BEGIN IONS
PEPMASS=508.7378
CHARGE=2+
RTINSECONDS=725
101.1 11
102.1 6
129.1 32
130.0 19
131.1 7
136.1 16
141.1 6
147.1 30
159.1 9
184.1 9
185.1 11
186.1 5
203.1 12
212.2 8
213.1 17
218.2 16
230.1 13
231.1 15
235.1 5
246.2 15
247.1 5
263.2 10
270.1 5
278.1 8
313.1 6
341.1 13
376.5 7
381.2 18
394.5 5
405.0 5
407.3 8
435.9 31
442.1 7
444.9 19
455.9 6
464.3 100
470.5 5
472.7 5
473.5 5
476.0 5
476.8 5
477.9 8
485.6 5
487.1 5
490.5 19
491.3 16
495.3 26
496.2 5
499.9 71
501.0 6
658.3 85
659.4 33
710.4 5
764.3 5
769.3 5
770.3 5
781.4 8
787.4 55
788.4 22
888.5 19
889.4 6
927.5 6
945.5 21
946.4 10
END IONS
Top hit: AGTEYNYAK (0.99)
PTMs: none | Molecular formula: C45H65N11O16 | Calculated monoisotopic mass: 1015.4611 Da | Intensity explained: 67% | Protein match: Glucanase (cel9P, Q0PRM9) | Residues: 35-43 | Taxon: Ruminiclostridium cellulolyticum | Measured neutral mass: 1015.461 Da | Specificity: one end was not made by the enzyme | Residues whose order the peaks leave open: none
Annotation: 101.1 a2, 129.1 b2, 136.1 Y immonium, 147.1 y1, 212.2 b3-18, 213.1 b3-17, 218.2 y2, 230.1 b3, 341.1 b4-18, 381.2 y3, 444.9 y7^2, 464.3 y8-18^2, 473.5 y8^2, 495.3 y4, 496.2 y4 M+1, 499.9 parent-18^2, 658.3 y5, 659.4 y5 M+1, 769.3 y6-18, 787.4 y6, 788.4 y6 M+1, 888.5 y7, 889.4 y7 M+1, 927.5 y8-18, 945.5 y8, 946.4 y8 M+1

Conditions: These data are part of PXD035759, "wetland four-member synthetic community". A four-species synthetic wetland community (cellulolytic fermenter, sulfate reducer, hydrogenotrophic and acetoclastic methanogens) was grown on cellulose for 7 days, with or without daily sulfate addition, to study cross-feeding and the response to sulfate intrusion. Recorded for this sample: organism: Ruminiclostridium cellulolyticum + Desulfovibrio vulgaris + Methanospirillum hungatei + Methanosaeta concilii; strain: H10 + Hildenborough + JF-1 + GP6; material: cells (quad-culture cell pellet); medium: modified VM medium with 10 g/L cellulose. enzyme=trypsin. Instrument: LTQ Orbitrap Elite, HCD. Fragments were measured at unit resolution, so match them within 0.5 m/z.